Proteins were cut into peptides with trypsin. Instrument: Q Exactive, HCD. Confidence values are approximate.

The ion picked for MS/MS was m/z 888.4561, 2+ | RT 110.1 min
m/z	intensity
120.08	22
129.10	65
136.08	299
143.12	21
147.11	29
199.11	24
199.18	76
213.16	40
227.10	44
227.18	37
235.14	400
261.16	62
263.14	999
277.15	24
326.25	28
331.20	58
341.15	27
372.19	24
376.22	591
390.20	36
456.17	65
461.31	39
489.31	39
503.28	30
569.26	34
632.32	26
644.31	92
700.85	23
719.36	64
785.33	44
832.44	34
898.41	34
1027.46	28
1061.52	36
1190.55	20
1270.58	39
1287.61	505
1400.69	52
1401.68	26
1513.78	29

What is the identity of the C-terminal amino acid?
Lysine, written K.

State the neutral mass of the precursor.
1774.898 Da = 2 × (m/z − 1.00728).

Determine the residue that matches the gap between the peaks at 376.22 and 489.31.
That is a gap of 113.09, so it matches leucine or isoleucine (L/I) (residue mass 113.08).

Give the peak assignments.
{"y1": 147.11, "y2": 261.16, "y3": 390.20, "y4": 503.28, "y5": 632.32, "y6": 719.36, "y7": 832.44, "y9": 1061.52, "y10": 1190.55, "y11": 1287.61, "y11²⁺": 644.31, "y12": 1400.69, "y12²⁺": 700.85, "y13": 1513.78, "b2": 263.14, "b3": 376.22, "b4": 489.31, "y1-H2O": 129.10, "y3-H2O": 372.19, "y11-NH3": 1270.58, "a2": 235.14, "a4": 461.31, "internal PE-CO": 199.11, "internal LL-CO": 199.18, "internal VL": 213.16, "internal PE": 227.10, "internal LL": 227.18, "internal VLL": 326.25, "internal PEN": 341.15, "internal PEND": 456.17, "internal PENDL": 569.26, "imm Y": 136.08}

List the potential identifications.
YVLLPENDLSEIENK
Confidence: high

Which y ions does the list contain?
y1, y2, y3, y4, y5, y6, y7, y9, y10, y11, y12 and y13.

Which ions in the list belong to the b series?
b2, b3 and b4.